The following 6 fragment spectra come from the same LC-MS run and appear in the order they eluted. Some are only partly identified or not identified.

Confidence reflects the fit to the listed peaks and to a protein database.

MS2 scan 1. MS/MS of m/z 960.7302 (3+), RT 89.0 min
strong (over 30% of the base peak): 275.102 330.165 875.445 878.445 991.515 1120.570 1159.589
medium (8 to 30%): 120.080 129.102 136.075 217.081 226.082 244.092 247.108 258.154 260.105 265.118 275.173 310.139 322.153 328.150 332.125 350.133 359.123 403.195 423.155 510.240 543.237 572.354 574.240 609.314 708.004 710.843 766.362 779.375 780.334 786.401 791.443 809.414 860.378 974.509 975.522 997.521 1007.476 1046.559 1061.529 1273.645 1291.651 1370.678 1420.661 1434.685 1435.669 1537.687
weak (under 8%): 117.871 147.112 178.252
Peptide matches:
#1 EYGVNEDQYSNEDEM(ox)FQLVHDM(ox)R (0.60)
Fragment matches: 120.080 -> immonium F; 136.075 -> immonium Y; 258.154 -> y2-64; 265.118 -> a2; 275.102 -> b2-18; 322.153 -> y2; 328.150 -> y5-18^2+; 332.125 -> b3-18; 350.133 -> b3; 510.240 -> y4-64; 574.240 -> y4; 609.314 -> y5-64; 786.401 -> y6; 997.521 -> y8-64; 1061.529 -> y8

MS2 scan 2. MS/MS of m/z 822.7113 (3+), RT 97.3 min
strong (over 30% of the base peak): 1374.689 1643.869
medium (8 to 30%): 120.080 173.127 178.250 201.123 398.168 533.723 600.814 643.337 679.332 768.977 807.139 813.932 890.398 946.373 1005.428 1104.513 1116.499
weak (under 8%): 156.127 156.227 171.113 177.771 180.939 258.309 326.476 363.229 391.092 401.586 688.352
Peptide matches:
#1 ASAEM(ox)IDPDVAFVVDC(cam)SPANDVK (0.90)
PTMs: oxidation on M5 and carbamidomethylation on C16
Monoisotopic mass: 2465.1090 Da
Mass error: +1.2 ppm
Explained intensity: 29%
Fragment matches: 120.080 -> immonium F; 398.168 -> int(PAND); 643.337 -> y6; 890.398 -> y8; 946.373 -> b9; 1005.428 -> y9; 1104.513 -> y10; 1116.499 -> b11

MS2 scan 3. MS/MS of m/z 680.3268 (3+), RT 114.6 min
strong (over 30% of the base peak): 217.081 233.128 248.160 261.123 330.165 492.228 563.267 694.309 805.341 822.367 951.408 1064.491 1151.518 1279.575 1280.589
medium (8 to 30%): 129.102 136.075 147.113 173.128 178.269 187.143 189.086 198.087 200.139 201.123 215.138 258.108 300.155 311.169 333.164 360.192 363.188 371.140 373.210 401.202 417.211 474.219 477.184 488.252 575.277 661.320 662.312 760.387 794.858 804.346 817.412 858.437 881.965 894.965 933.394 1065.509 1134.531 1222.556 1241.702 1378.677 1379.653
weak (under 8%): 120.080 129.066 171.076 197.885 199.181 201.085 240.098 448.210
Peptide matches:
#1 TDLAPYVGASLEQMAEDTK (0.99)
PTMs: none
Monoisotopic mass: 2037.9565 Da
Mass error: +1.0 ppm
Explained intensity: 80%
Protein match: Urease accessory protein UreG (ureG, Q99RX9)
Residues: 150-168
Fragment matches: 129.066 -> int(GA); 129.102 -> y1-18; 136.075 -> immonium Y; 147.113 -> y1; 173.128 -> int(SL-28); 189.086 -> a2; 201.085 -> int(AE); 201.123 -> int(SL); 217.081 -> b2; 233.128 -> int(PY-28); 240.098 -> int(EQ-18); 248.160 -> y2; 258.108 -> int(EQ); 261.123 -> int(PY); 300.155 -> int(DLA); 330.165 -> b3; 360.192 -> int(PYV); 363.188 -> y3; 373.210 -> a4; 401.202 -> b4; 417.211 -> int(PYVG); 474.219 -> y4-18; 488.252 -> int(PYVGA); 492.228 -> y4; 563.267 -> y5; 661.320 -> b6; 694.309 -> y6; 760.387 -> b7; 804.346 -> y7-18; 805.341 -> y7-17; 817.412 -> b8; 822.367 -> y7; 933.394 -> y8-18; 951.408 -> y8; 1064.491 -> y9; 1151.518 -> y10; 1222.556 -> y11; 1279.575 -> y12; 1280.589 -> y12 13C

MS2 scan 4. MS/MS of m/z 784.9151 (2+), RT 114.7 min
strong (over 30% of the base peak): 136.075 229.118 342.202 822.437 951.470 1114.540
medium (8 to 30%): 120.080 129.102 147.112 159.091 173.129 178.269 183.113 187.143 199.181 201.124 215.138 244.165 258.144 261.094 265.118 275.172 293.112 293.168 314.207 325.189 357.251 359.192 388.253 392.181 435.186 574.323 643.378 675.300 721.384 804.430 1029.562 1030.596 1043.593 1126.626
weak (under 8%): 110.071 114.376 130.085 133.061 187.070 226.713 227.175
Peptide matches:
#1 IDLLYETFGEIQK (0.99)
PTMs: none
Monoisotopic mass: 1567.8134 Da
Mass error: +1.4 ppm
Explained intensity: 64%
Fragment matches: 120.080 -> immonium F; 129.102 -> y1-18; 130.085 -> y1-17; 136.075 -> immonium Y; 147.112 -> y1; 187.070 -> int(GE); 199.181 -> int(LL-28); 201.124 -> a2; 227.175 -> int(LL); 229.118 -> b2; 258.144 -> y2-17; 265.118 -> int(YE-28); 275.172 -> y2; 293.112 -> int(YE); 314.207 -> a3; 342.202 -> b3; 388.253 -> y3; 435.186 -> int(ETFG); 574.323 -> y5; 721.384 -> y6; 804.430 -> y7-18; 822.437 -> y7; 951.470 -> y8; 1114.540 -> y9

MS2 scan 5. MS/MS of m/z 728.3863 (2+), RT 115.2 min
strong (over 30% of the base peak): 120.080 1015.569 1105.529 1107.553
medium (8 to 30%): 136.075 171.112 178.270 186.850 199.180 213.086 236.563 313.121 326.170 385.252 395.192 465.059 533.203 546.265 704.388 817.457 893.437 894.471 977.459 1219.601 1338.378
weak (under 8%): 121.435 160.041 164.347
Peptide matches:
#1 (pyro)-QTIDPTLTLEDVK (0.90)
PTMs: cyclisation to pyroglutamate on the N-terminus
Monoisotopic mass: 1454.7504 Da
Mass error: +5.2 ppm
Explained intensity: 30%
Protein match: RNA polymerase sigma factor SigA (sigA, P0A0I8)
Residues: 11-23
Fragment matches: 213.086 -> b2; 326.170 -> b3; 704.388 -> y6; 817.457 -> y7; 1015.569 -> y9

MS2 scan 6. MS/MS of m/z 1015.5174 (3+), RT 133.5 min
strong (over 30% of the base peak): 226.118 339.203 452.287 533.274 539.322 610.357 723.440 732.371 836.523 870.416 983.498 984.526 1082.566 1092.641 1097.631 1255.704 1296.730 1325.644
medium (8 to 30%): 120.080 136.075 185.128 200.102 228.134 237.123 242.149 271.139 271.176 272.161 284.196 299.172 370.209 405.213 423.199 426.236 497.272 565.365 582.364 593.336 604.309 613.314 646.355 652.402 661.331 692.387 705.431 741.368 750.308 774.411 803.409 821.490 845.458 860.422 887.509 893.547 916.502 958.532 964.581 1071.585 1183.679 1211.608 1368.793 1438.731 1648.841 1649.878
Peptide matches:
#1 AIVISPGPGNPDDYPILNEVLEQFYQR (0.90)
PTMs: none
Monoisotopic mass: 3043.5291 Da
Mass error: +0.4 ppm
Explained intensity: 23%
Fragment matches: 120.080 -> immonium F; 136.075 -> immonium Y; 185.128 -> b2; 284.196 -> b3; 423.199 -> int(PGPGN); 533.274 -> y8-17^2+; 613.314 -> y4; 741.368 -> y5; 870.416 -> y6; 983.498 -> y7; 1082.566 -> y8; 1211.608 -> y9; 1325.644 -> y10; 1438.731 -> y11

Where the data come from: Sample origin: Staphylococcus aureus. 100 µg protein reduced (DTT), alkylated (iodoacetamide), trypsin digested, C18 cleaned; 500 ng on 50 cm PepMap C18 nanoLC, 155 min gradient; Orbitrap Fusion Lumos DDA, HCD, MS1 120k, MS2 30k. Enzyme used for proteolysis: trypsin. Measurements were performed with Orbitrap Fusion Lumos as the instrument.